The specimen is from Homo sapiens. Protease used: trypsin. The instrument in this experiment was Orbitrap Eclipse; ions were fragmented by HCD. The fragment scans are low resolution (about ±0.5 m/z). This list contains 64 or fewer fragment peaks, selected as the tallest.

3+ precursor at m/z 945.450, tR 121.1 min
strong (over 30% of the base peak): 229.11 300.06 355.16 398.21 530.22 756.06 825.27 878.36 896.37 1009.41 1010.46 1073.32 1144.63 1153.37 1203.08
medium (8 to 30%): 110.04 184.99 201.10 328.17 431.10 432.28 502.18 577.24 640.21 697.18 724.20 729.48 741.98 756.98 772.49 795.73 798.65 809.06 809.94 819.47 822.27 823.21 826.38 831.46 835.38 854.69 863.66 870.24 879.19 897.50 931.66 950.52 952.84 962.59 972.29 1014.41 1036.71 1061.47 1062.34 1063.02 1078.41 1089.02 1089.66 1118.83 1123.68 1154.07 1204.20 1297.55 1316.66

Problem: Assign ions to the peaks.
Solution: 398.21 y3; 640.21 y5; 697.18 y6; 825.27 y8; 896.37 y9; 1009.41 y10; 831.46 y16++; 952.84 y18++; 1153.37 y21++; 1203.08 y22++; 1316.66 y24++; 300.06 b3; 431.10 b4; 530.22 b5; 724.20 b13++; 184.99 b2-H2O; 502.18 a5; 878.36 y24+++ or y9-H2O; 1089.02 y20++ or b21-H2O++; 110.04 H immonium; 897.50 y9 13C; 1010.46 y10 13C

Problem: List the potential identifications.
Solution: SDPMVQC[+57.0215]IIEESGEHIIAGAGELHLE
Reliability: near certain

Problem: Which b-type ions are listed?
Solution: b3, b4, b5 and b13.

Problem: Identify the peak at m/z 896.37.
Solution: The annotation at m/z 896.37 is y9, which stands for the last 9 residues (AGAGELHLE), charge 1+.

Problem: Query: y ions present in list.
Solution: y3, y5, y6, y8, y9, y10, y16, y18, y21, y22 and y24.

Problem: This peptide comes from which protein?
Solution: Elongation factor 2 (EEF2, P13639), residues 530 to 555.